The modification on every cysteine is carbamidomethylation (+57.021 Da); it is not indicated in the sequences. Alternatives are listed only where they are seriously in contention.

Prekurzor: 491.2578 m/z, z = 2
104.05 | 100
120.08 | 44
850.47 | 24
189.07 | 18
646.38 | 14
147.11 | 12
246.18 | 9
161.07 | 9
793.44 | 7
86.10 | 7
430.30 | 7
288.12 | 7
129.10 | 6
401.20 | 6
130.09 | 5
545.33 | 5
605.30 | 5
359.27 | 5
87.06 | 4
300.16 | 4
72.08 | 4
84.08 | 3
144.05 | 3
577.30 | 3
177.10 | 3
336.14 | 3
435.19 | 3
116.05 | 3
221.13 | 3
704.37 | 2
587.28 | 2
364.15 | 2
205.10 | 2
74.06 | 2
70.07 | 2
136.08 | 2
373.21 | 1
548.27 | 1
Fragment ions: 147.11 -> y1 +K, 246.18 -> y2 +V, 359.27 -> y3 +L, 430.30 -> y4 +A, 545.33 -> y5 +D, 646.38 -> y6 +T, 793.44 -> y7 +F, 850.47 -> y8 +G, 189.07 -> b2 +MG, 336.14 -> b3 +F, 129.10 -> y1-18, 130.09 -> y1-17, 161.07 -> a2, 177.10 -> int. GF-28, 205.10 -> int. GF, 288.12 -> int. TDA, 300.16 -> int. DAL, 364.15 -> int. FTD, 401.20 -> int. TDAL, 435.19 -> int. FTDA, 72.08 -> imm. V, 74.06 -> imm. T, 84.08 -> imm. K-17, 86.10 -> imm. L/I, 104.05 -> imm. M, 120.08 -> imm. F
First choice: MGFTDALVK
Match confidence: near certain, 99%
Modified residues: none
Chemical formula: C44H72N10O13S
Precursor error: +1.0 ppm
Cleavages seen: 8 of 8
Source protein: UDP-N-acetylglucosamine 1-carboxyvinyltransferase (murA, A0ACD4B1I0)
Precursor neutral mass: 980.501 Da
Residues the ladder does not order: none

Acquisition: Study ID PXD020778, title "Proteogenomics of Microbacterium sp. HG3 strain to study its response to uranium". The sample analysed here came from Microbacterium sp. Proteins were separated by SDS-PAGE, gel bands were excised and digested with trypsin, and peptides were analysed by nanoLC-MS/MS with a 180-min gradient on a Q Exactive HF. The sample: strain: HG3. The protease here was trypsin. The instrument was Q Exactive HF.